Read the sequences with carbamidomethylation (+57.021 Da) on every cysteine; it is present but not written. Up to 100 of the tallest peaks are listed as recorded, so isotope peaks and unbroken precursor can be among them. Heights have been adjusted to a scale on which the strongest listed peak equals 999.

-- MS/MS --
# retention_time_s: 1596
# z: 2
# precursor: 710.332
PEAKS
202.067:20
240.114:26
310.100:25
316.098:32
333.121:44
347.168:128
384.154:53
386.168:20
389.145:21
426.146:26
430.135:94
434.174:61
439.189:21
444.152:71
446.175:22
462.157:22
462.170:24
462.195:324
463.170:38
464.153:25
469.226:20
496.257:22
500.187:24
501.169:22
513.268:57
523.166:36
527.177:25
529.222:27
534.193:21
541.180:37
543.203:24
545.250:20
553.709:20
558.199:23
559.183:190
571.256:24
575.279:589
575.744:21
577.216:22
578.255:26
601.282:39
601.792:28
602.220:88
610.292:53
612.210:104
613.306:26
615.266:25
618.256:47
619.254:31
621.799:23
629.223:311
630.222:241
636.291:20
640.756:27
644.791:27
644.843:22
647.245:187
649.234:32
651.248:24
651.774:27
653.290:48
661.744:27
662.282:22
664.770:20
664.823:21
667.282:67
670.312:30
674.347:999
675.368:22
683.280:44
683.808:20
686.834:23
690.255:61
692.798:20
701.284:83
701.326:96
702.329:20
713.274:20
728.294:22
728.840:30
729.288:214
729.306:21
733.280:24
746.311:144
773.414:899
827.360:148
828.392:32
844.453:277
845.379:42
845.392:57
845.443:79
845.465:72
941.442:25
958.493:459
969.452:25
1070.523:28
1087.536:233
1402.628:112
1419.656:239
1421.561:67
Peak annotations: 347.168 [y3], 462.195 [y4], 575.279 [y5], 674.347 [y6], 773.414 [y7], 844.453 [y8], 958.493 [y9], 1087.536 [y10], 333.121 [b4], 462.170 [b5], 647.245 [b7], 746.311 [b8], 845.379 [b9], 1070.523 [y10-NH3], 601.282 [y11-NH3 2+], 644.791 [y12-NH3 2+], 444.152 [b5-H2O], 558.199 [b6-H2O], 559.183 [b6-NH3], 728.294 [b8-H2O], 729.288 [b8-NH3], 827.360 [b9-H2O], 941.442 [b10-NH3], 619.254 [a7], 701.326 [precursor-H2O 2+], 1419.656 [precursor]
First choice: GGSMENAVVIDGDR [very strong, 99%]
Monoisotopic mass: 1418.6460 Da; Explained intensity: 64%; Protein: UDP-3-O-acyl-N-acetylglucosamine deacetylase (lpxC, A0A0H3C9F2); Residues: 212-225; Taxon: Caulobacter vibrioides

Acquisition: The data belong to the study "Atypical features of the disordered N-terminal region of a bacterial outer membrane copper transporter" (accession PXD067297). Sample: Caulobacter vibrioides NA1000. For digestion, trypsin was used. Measured on timsTOF Pro.